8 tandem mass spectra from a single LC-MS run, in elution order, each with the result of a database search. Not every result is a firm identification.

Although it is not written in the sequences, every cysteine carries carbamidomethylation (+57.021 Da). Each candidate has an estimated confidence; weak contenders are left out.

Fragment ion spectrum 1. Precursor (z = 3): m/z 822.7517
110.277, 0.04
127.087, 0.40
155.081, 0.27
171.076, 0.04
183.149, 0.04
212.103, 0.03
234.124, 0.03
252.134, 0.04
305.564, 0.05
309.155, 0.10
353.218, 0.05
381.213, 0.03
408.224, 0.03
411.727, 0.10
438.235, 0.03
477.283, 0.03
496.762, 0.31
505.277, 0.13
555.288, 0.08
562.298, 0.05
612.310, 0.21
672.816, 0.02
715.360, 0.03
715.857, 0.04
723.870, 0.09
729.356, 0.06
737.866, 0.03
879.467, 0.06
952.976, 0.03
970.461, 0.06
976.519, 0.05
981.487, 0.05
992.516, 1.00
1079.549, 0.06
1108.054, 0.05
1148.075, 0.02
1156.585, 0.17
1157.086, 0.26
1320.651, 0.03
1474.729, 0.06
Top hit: GPPGPVGPSGKDGSNGIP[Oxidation]GPIGP[Oxidation]P[Oxidation]GPR 0.20 / GPPGPVGPSGKDGSNGIP[Oxidation]GPIGPP[Oxidation]GP[Oxidation]R 0.20
Fragment ions for the first candidate:
* 555.288 = y5
* 612.310 = y6
* 411.727 = y8++
* 879.467 = y9
* 992.516 = y10
* 496.762 = y10++
* 952.976 = y20++
* 981.487 = y21++
* 1079.549 = y23++
* 1108.054 = y24++
* 1156.585 = y25++
* 155.081 = b2
* 252.134 = b3
* 309.155 = b4
* 505.277 = b6
* 562.298 = b7
* 1474.729 = b17
* 737.866 = b17++
* 1148.075 = y25-NH3++
* 234.124 = b3-H2O
* 672.816 = b16-NH3++
* 729.356 = b17-NH3++
* 127.087 = a2
* 477.283 = a6
* 171.076 = int. P[Oxidation]G
* 381.213 = int. IP[Oxidation]GP
* 408.224 = int. PGPVG
* 438.235 = int. PVGPS
* 1157.086 = y25++ 13C

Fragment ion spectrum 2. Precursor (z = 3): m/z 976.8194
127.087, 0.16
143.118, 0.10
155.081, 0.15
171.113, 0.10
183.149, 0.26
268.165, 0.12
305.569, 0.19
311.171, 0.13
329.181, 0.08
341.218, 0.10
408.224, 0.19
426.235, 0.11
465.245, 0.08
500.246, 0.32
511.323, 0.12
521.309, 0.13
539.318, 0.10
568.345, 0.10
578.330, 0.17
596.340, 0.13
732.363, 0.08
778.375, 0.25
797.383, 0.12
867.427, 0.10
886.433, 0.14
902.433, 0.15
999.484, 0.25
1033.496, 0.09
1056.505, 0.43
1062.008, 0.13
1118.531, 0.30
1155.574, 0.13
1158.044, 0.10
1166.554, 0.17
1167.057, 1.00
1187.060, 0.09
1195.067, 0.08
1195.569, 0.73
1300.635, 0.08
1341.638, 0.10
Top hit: GLTGPIGPP[Oxidation]GPAGANGEKGEVGPP[Oxidation]GPSGSTGAR 0.35
Fragment ions:
* 732.363 = y8
* 902.433 = y10
* 999.484 = y11
* 500.246 = y11++
* 1056.505 = y12
* 1155.574 = y13
* 1341.638 = y15
* 1033.496 = y23++
* 1062.008 = y24++
* 1118.531 = y25++
* 1167.057 = y26++
* 1195.569 = y27++
* 1300.635 = y29++
* 886.433 = y30+++
* 171.113 = b2
* 329.181 = b4
* 426.235 = b5
* 539.318 = b6
* 596.340 = b7
* 1158.044 = y26-H2O++
* 1187.060 = y27-NH3++
* 311.171 = b4-H2O
* 408.224 = b5-H2O
* 521.309 = b6-H2O
* 578.330 = b7-H2O
* 143.118 = a2
* 511.323 = a6
* 568.345 = a7
* 127.087 = int. GP-CO
* 155.081 = int. GP
* 268.165 = int. GPI

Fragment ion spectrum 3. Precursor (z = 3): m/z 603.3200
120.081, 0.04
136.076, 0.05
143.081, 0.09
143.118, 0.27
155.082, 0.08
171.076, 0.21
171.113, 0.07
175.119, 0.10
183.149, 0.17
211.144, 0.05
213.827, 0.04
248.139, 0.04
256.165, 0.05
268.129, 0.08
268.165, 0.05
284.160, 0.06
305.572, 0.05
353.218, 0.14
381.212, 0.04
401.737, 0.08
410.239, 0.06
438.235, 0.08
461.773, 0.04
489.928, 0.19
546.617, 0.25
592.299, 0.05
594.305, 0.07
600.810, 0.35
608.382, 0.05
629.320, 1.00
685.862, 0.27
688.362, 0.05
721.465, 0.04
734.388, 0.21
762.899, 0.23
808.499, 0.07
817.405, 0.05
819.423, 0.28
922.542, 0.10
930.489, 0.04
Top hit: GLP[Oxidation]GPLGP[Oxidation]P[Oxidation]GDRGPIGFR 0.35
Fragment ions:
* 175.119 = y1
* 401.737 = y7++
* 600.810 = y11++
* 629.320 = y12++
* 685.862 = y13++
* 734.388 = y14++
* 762.899 = y15++
* 819.423 = y16++
* 546.617 = y16+++
* 171.113 = b2
* 284.160 = b3
* 438.235 = b5
* 592.299 = y11-NH3++
* 143.118 = a2
* 256.165 = a3
* 410.239 = a5
* 143.081 = int. P[Oxidation]G-CO
* 155.082 = int. GP
* 171.076 = int. P[Oxidation]G
* 183.149 = int. PL-CO
* 211.144 = int. PL
* 268.129 = int. P[Oxidation]GP
* 268.165 = int. GPL
* 381.212 = int. LP[Oxidation]GP
* 120.081 = immonium F

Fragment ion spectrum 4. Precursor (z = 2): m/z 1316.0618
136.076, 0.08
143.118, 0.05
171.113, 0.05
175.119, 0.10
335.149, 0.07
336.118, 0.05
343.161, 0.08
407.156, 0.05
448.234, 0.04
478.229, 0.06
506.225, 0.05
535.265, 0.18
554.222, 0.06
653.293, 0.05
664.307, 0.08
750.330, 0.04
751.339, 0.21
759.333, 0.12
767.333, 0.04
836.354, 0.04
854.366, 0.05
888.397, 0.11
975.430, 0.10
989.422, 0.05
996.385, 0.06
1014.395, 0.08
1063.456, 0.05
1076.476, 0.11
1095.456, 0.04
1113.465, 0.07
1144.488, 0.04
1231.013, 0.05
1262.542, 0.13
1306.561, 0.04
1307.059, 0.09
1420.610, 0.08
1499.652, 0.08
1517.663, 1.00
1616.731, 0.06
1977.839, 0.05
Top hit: AVGDYFGGSCVPGTGETSHSESLCR isolated at M+1 0.99
Share of listed intensity explained: 95% | Species: Mus musculus
Fragment ions:
* 175.119 = y1
* 335.149 = y2
* 448.234 = y3
* 535.265 = y4
* 664.307 = y5
* 751.339 = y6
* 888.397 = y7
* 975.430 = y8
* 1076.476 = y9
* 1262.542 = y11
* 1420.610 = y13
* 1517.663 = y14
* 759.333 = y14++
* 1616.731 = y15
* 1977.839 = y19
* 989.422 = y19++
* 1144.488 = y21++
* 171.113 = b2
* 343.161 = b4
* 506.225 = b5
* 653.293 = b6
* 767.333 = b8
* 854.366 = b9
* 1014.395 = b10
* 1113.465 = b11
* 1499.652 = y14-H2O
* 750.330 = y14-H2O++
* 836.354 = b9-H2O
* 996.385 = b10-H2O
* 1095.456 = b11-H2O
* 143.118 = a2
* 478.229 = a5
* 1306.561 = p-H2O++
* 1307.059 = p-NH3++
* 336.118 = int. GDY
* 136.076 = immonium Y

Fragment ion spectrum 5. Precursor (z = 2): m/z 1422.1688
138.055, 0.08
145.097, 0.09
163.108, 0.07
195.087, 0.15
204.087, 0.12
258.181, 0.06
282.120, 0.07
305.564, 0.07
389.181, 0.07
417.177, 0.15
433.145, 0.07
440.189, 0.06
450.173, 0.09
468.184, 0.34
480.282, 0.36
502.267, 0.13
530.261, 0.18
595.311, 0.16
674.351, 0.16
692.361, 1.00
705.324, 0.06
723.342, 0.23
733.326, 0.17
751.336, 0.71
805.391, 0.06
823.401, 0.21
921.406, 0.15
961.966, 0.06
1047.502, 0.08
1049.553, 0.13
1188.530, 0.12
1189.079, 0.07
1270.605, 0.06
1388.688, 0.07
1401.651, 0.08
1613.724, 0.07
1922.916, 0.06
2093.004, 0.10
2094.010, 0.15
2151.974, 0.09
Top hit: unknown

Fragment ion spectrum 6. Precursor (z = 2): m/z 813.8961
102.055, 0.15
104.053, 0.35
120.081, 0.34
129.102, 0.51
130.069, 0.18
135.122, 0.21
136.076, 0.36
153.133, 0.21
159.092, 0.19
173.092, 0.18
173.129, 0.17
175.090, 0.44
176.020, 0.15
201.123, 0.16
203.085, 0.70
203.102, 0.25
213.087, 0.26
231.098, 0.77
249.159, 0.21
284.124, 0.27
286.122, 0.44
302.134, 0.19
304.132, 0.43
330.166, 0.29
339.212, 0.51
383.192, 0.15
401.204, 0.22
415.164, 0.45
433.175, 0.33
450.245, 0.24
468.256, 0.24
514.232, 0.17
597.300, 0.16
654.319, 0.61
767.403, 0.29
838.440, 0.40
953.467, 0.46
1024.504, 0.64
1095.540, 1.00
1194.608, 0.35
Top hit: MATEVAADALGEEWK[Label:13C(6)] 0.99
Share of listed intensity explained: 84% | Species: Mus musculus
Fragment ions:
* 153.133 = y1
* 339.212 = y2
* 468.256 = y3
* 597.300 = y4
* 654.319 = y5
* 767.403 = y6
* 838.440 = y7
* 953.467 = y8
* 1024.504 = y9
* 1095.540 = y10
* 1194.608 = y11
* 203.085 = b2
* 304.132 = b3
* 433.175 = b4
* 135.122 = y1-H2O
* 450.245 = y3-H2O
* 286.122 = b3-H2O
* 415.164 = b4-H2O
* 514.232 = b5-H2O
* 175.090 = a2
* 173.092 = int. AT
* 203.102 = int. TE-CO
* 213.087 = int. TE-H2O
* 231.098 = int. TE
* 284.124 = int. ATE-H2O
* 302.134 = int. ATE
* 330.166 = int. TEV
* 401.204 = int. ATEV
* 102.055 = immonium E
* 104.053 = immonium M
* 159.092 = immonium W

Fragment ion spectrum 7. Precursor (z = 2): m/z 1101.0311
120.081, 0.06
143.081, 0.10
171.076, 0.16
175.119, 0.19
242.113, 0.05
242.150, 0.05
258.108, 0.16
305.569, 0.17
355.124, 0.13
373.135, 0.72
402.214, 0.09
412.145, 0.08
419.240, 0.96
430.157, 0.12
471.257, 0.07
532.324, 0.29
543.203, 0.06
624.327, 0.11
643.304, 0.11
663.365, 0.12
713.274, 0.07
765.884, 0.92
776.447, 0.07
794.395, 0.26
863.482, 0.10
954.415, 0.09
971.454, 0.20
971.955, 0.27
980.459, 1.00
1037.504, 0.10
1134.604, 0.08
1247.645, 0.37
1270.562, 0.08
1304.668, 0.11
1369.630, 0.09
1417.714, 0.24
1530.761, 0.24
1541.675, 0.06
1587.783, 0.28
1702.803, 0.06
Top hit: AGLP[Oxidation]GSDGP[Oxidation]P[Oxidation]GP[Oxidation]P[Oxidation]GTSLMLPFR 0.70
Fragment ions:
* 175.119 = y1
* 419.240 = y3
* 532.324 = y4
* 663.365 = y5
* 776.447 = y6
* 863.482 = y7
* 1134.604 = y10
* 1247.645 = y11
* 624.327 = y11++
* 1304.668 = y12
* 1417.714 = y13
* 1530.761 = y14
* 765.884 = y14++
* 1587.783 = y15
* 794.395 = y15++
* 1702.803 = y16
* 980.459 = y19++
* 242.150 = b3
* 954.415 = b11
* 402.214 = y3-NH3
* 971.454 = y19-H2O++
* 971.955 = y19-NH3++
* 143.081 = int. P[Oxidation]G-CO
* 171.076 = int. P[Oxidation]G
* 258.108 = int. P[Oxidation]GS
* 373.135 = int. P[Oxidation]GSD
* 430.157 = int. P[Oxidation]GSDG
* 543.203 = int. P[Oxidation]GSDGP[Oxidation]
* 120.081 = immonium F

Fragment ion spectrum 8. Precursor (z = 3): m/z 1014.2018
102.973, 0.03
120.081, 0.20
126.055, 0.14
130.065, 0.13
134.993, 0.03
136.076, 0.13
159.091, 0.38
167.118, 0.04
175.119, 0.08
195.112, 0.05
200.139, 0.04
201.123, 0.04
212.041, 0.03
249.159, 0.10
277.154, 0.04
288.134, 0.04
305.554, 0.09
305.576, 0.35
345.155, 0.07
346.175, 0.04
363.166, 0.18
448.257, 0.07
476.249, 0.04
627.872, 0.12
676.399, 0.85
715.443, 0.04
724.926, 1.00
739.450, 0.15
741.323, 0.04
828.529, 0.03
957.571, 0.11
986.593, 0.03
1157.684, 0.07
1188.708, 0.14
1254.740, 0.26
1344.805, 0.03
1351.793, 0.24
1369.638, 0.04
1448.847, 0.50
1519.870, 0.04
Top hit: FTNIGPDTMRVTWAPPPSIELTNLLVR isolated at M+2 0.90
Share of listed intensity explained: 74% | Species: Mus musculus
Fragment ions:
* 175.119 = y1
* 715.443 = y6
* 828.529 = y7
* 957.571 = y8
* 1157.684 = y10
* 1254.740 = y11
* 627.872 = y11++
* 1351.793 = y12
* 676.399 = y12++
* 1448.847 = y13
* 724.926 = y13++
* 1519.870 = y14
* 363.166 = b3
* 476.249 = b4
* 345.155 = b3-H2O
* 448.257 = a4
* 167.118 = int. PP-CO
* 195.112 = int. PP
* 201.123 = int. VT
* 288.134 = int. TW
* 120.081 = immonium F
* 159.091 = immonium W

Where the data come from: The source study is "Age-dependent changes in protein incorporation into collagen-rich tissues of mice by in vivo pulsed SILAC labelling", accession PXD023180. organism=Mus musculus. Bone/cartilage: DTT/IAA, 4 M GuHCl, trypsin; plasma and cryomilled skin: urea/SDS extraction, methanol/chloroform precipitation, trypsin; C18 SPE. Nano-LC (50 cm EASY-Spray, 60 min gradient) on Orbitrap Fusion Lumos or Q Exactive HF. Experimental condition: treatment: pulsed SILAC heavy lysine diet. Enzymatic digestion was performed using trypsin. Spectra were acquired by HCD fragmentation.